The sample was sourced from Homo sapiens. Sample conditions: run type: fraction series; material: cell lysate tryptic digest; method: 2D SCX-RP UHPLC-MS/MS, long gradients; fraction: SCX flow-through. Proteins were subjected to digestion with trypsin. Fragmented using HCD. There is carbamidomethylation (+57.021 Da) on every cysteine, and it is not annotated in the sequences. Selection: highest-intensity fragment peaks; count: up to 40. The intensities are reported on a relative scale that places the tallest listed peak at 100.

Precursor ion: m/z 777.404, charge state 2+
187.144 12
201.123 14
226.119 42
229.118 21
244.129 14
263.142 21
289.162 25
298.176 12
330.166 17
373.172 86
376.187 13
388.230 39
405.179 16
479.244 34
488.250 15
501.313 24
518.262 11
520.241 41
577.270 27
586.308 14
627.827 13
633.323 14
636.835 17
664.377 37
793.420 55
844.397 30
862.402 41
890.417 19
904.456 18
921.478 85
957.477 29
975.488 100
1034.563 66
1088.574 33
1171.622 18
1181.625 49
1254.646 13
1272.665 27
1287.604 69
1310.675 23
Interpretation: (carb)-TVEFLQEYIVNR - 99%
Modified residues: carbamylation on the N-terminus | Molecular formula: C70H108N18O22 | Theoretical neutral mass: 1552.7886 Da | Matched intensity: 56% | Bond coverage: 9 of 11 | Species: Homo sapiens | Measured neutral mass: 1552.793 Da
Assignments: internal VE-CO (201.123); b2-H2O (226.119); internal VE (229.118); b2 (244.129); y2 (289.162); b3 (373.172); internal VEF (376.187); y3 (388.230); y4 (501.313); internal EFLQ (518.262); b4 (520.241); b5 (633.323); y5 (664.377); y6 (793.420); b7 (890.417); y7-NH3 (904.456); y7 (921.478); y8 (1034.563); y9 (1181.625); y10 (1310.675)